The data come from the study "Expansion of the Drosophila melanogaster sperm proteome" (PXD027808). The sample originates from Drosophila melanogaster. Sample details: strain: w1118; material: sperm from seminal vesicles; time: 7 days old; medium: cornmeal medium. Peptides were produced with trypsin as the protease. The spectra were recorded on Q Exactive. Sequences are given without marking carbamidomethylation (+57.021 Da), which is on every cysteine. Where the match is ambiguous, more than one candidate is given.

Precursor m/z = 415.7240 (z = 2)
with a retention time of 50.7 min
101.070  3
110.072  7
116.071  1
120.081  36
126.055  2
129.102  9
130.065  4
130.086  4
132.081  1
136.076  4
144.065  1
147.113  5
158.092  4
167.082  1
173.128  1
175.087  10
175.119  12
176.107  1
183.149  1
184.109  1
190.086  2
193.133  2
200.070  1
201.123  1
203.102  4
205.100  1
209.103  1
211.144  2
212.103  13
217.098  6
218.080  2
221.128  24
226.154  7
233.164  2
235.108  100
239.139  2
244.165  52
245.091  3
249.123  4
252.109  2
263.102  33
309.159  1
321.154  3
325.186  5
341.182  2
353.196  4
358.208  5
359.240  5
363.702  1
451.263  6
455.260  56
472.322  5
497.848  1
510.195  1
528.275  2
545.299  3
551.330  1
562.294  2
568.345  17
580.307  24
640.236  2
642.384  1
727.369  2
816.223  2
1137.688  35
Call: DFLPNPK
Certainty: almost certain, 99%
Modified residues: none
Share of listed intensity explained: 62%
Cleavages seen: 5 of 6
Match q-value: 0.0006
From protein: ADP/ATP translocase (Ant2, O62526)
Species: Drosophila melanogaster
Marked peaks: 235.108 = a2; 455.260 = y4; 244.165 = y2; 120.081 = imm. F; 263.102 = b2; 568.345 = y5; 212.103 = internal-PN; 129.102 = y1-H2O; 226.154 = y2-H2O; 358.208 = y3; 147.113 = y1; 325.186 = internal-LPN; 130.086 = y1-NH3; 245.091 = b2-H2O; 341.182 = y3-NH3; 211.144 = internal-LP; 183.149 = internal-LP-CO; 184.109 = internal-PN-CO